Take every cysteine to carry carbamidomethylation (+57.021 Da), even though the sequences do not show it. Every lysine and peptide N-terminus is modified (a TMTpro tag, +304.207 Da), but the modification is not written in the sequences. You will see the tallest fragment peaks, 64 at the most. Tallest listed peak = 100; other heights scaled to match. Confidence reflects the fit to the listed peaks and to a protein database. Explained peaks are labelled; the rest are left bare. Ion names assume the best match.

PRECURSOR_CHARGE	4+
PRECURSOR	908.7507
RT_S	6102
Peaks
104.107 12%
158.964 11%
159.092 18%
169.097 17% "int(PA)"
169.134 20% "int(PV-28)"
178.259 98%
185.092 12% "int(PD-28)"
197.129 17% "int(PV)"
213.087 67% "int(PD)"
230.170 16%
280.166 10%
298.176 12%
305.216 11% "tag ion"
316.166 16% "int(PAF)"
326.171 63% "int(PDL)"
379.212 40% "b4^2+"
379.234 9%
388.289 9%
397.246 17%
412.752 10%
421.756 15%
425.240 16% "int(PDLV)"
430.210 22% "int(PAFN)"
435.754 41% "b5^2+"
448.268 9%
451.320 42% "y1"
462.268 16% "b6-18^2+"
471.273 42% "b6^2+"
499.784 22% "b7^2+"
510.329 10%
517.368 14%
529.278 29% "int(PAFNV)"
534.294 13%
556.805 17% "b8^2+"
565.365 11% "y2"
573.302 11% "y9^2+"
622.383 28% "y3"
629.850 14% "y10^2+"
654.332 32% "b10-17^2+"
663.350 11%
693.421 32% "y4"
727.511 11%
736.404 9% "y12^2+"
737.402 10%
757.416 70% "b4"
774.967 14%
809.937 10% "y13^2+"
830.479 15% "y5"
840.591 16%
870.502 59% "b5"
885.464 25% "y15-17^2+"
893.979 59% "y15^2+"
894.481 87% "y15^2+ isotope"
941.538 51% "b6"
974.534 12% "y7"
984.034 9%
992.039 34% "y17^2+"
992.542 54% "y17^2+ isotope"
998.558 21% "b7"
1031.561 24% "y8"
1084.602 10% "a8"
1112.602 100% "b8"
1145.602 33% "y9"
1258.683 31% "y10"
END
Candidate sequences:
  H(+15.99)IADLAGNPDLVLPVPAFNVINGGSHAGNK, probability 70%
  something unlisted, probability 30%
Precursor neutral mass: 3630.974 Da

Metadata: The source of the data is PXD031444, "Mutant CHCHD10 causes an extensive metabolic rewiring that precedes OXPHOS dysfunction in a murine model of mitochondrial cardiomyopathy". The sample derives from Mus musculus. Sample conditions: material: heart. Digestion protease: trypsin. Fragmentation: HCD; instrument: Orbitrap Fusion Lumos.